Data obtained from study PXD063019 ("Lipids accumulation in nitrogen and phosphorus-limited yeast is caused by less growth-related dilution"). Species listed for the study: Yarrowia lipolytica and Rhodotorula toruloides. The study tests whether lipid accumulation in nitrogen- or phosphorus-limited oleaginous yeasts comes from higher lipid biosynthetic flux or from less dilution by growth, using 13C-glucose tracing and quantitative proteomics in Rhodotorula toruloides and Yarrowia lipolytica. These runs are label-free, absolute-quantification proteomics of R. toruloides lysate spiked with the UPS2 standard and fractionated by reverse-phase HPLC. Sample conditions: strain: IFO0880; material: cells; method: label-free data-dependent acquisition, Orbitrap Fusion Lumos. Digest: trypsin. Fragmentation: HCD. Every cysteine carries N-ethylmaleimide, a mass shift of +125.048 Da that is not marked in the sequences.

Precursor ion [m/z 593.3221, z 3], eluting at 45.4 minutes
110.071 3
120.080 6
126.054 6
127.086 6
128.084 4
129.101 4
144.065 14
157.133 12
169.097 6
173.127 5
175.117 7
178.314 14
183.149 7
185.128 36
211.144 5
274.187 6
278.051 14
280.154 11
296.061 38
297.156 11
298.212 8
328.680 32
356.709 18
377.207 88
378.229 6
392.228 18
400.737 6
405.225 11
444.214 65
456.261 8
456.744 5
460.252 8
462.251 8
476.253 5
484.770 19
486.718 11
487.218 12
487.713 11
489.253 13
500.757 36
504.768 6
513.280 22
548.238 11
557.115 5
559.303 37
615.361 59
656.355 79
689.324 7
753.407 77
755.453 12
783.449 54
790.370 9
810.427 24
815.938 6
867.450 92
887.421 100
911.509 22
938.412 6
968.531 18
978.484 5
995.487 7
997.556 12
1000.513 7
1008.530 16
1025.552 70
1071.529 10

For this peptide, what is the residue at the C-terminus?
The residue is arginine (R).

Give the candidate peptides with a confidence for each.
FTRPLPAQGGPPPGMVR
How sure: 0.99

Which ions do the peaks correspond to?
120.080  immonium F
169.097  int(PA)
175.117  y1+
183.149  int(PL-CO)
211.144  int(PL)
274.187  y2+
280.154  y5++
297.156  int(PAQ)
328.680  y6++
356.709  b6++
377.207  y7++
392.228  b7++
405.225  b3+
456.261  b8++
462.251  y4+
476.253  b9-NH3++
484.770  b9++
504.768  b10-NH3++
513.280  b10++
559.303  y5+
615.361  b5+
656.355  y6+
753.407  y7+
755.453  a7+
783.449  b7+
810.427  y8+
815.938  y16++
867.450  y9+
911.509  b8+
968.531  b9+
978.484  y10-NH3+
997.556  a10+
1008.530  b10-NH3+
1025.552  b10+

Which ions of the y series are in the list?
y1, y2, y4, y5, y6, y7, y8, y9 and y16.